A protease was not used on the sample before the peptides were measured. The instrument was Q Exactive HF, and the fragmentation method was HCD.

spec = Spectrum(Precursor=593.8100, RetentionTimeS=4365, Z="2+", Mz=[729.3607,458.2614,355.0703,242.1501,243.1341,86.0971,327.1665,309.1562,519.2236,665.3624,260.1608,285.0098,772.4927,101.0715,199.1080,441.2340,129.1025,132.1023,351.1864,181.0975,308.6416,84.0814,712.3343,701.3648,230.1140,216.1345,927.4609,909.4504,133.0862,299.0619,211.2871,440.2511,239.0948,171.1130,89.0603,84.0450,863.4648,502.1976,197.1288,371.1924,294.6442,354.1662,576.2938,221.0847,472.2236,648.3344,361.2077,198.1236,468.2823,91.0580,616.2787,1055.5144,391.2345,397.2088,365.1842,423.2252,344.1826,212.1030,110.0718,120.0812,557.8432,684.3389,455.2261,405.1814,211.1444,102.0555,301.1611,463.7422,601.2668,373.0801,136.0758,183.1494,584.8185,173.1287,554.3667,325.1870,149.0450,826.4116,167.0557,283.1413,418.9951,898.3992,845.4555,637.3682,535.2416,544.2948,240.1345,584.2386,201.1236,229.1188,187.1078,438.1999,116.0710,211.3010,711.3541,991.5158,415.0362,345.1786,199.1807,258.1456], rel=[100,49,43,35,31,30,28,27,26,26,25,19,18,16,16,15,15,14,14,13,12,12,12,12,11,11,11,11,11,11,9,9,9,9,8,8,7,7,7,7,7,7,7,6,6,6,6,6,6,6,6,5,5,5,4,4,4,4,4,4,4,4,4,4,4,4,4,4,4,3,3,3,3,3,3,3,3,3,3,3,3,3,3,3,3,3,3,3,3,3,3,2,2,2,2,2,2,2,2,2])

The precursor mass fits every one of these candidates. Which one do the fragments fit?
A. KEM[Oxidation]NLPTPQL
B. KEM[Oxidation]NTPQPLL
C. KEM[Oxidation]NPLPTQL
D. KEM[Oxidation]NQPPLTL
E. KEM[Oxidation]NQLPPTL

C
Totals of matched b and y ions: 10 for A, 5 for B, 14 for C, 5 for D and 5 for E.

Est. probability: 99%
Peak annotations: 132.1023 (y1); 260.1608 (y2); 361.2077 (y3); 458.2614 (y4); 258.1456 (b2); 405.1814 (b3); 519.2236 (b4); 616.2787 (b5); 308.6416 (b5++); 729.3607 (b6); 365.1842 (b6++); 826.4116 (b7); 927.4609 (b8); 1055.5144 (b9); 242.1501 (y2-H2O); 243.1341 (y2-NH3); 344.1826 (y3-NH3); 440.2511 (y4-H2O); 441.2340 (y4-NH3); 240.1345 (b2-H2O); 502.1976 (b4-NH3); 665.3624 (b6-CH4SO); 711.3541 (b6-H2O); 712.3343 (b6-NH3); 863.4648 (b8-CH4SO); 909.4504 (b8-H2O); 455.2261 (b8-H2O++); 991.5158 (b9-CH4SO); 701.3648 (a6); 171.1130 (PT-CO internal); 181.0975 (PT-H2O internal); 183.1494 (PL-CO internal); 199.1080 (PT internal); 211.1444 (PL internal); 212.1030 (NP internal); 230.1140 (TQ internal); 309.1562 (PTQ-H2O internal); 325.1870 (NPL internal); 327.1665 (PTQ internal); 472.2236 (M[Oxidation]NPL internal); 84.0450 (imm. E-H2O); 84.0814 (imm. K-NH3); 86.0971 (imm. L/I); 101.0715 (imm. Q); 102.0555 (imm. E)